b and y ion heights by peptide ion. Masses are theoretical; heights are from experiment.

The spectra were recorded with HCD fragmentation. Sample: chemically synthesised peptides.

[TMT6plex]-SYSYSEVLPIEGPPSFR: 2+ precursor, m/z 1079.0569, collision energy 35
175.119 24 y1
317.202 38 b1
480.266 23 b2
567.298 26 b3
603.325 20 y5
660.346 100 y6
730.361 24 b4
789.389 13 y7
817.393 20 b5
946.436 81 b6
999.526 76 y9
1045.504 81 b7
1112.610 34 y10
1158.588 67 b8
1211.678 24 y11
1340.721 15 y12
1368.725 7 b10
1427.753 28 y13
1590.816 16 y14
1677.848 20 y15
1840.912 11 y16

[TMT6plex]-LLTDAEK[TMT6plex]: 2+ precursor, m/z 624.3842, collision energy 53
343.254 100 b1
376.276 31 y1
456.338 20 b2
505.318 8 y2
557.386 5 b3
576.355 14 y3
672.413 26 b4
691.382 3 y4
743.450 2 b5
792.430 2 y5
905.514 1 y6

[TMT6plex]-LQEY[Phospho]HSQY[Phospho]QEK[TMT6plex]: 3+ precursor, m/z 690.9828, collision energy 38
343.254 23 b1
376.276 100 y1
471.313 27 b2
490.726 67 b5++
505.318 59 y2
534.242 55 b6++
598.271 38 b7++
600.355 78 b3
614.782 9 y7++
633.377 63 y3
719.786 19 b8++
843.385 68 b4
848.336 8 b10++
876.407 61 y4
980.444 29 b5
1091.497 26 y6

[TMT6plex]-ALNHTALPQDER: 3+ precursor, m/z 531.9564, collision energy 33
175.119 12 y1
301.207 2 b1
304.162 83 y2
322.654 20 y5++
333.200 40 b4++
379.196 2 y6++
383.724 52 b5++
414.291 5 b2
419.188 5 y3
419.243 61 b6++
475.785 26 b7++
528.334 54 b3
533.767 3 y9++
547.247 5 y4
588.340 1 b9++
644.300 100 y5
645.854 11 b10++
665.393 9 b4
710.375 2 b11++
757.384 22 y6
766.441 1 b5
828.421 33 y7
837.478 4 b6
929.469 18 y8
950.562 7 b7

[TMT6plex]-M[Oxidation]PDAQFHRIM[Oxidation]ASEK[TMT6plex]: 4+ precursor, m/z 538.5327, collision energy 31
296.679 4 y3++
376.276 52 y1
377.206 31 b1
406.227 15 y8+++
410.208 4 b8+++
447.903 4 b9+++
455.250 17 y9+++
462.257 4 y6++
496.914 10 b10+++
497.936 6 y10+++
505.318 27 y2
520.594 4 b11+++
521.615 42 y11+++
540.308 27 y7++
549.604 4 b12+++
589.285 48 b3
592.350 21 y3
608.837 90 y8++
614.808 6 b8++
660.322 29 b4
663.387 13 y4
682.371 100 y9++
744.868 2 b10++
746.401 21 y10++
780.387 2 b11++
781.919 8 y11++
788.381 23 b5
810.423 4 y5
887.959 4 y13++
935.449 6 b6

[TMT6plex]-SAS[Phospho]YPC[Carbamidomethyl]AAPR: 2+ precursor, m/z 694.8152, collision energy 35
175.119 78 y1
272.172 74 y2
317.202 79 b1
343.209 24 y3
388.239 63 b2
414.246 32 y4
671.329 100 y6
834.393 70 y7

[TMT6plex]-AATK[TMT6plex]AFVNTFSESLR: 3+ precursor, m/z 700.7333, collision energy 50
175.119 100 y1
288.203 14 y2
301.207 67 b1
372.244 43 b2
375.235 31 y3
415.779 28 b4++
451.297 39 b5++
473.292 20 b3
504.278 5 y4
524.831 35 b6++
574.366 12 b7++
591.310 7 y5
631.387 17 b8++
681.911 1 b9++
738.378 4 y6
830.550 2 b4
839.426 2 y7
901.587 2 b5
953.469 3 y8
1052.537 2 y9

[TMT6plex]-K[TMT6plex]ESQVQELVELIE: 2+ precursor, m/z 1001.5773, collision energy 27
261.145 3 y2
503.271 1 y4
579.848 3 b6++
644.369 15 b7++
700.911 30 b8++
750.445 38 b9++
814.967 100 b10++
871.509 64 b11++
928.051 18 b12++
1030.630 2 b5
1287.731 1 b7
1400.815 1 b8
1499.883 1 b9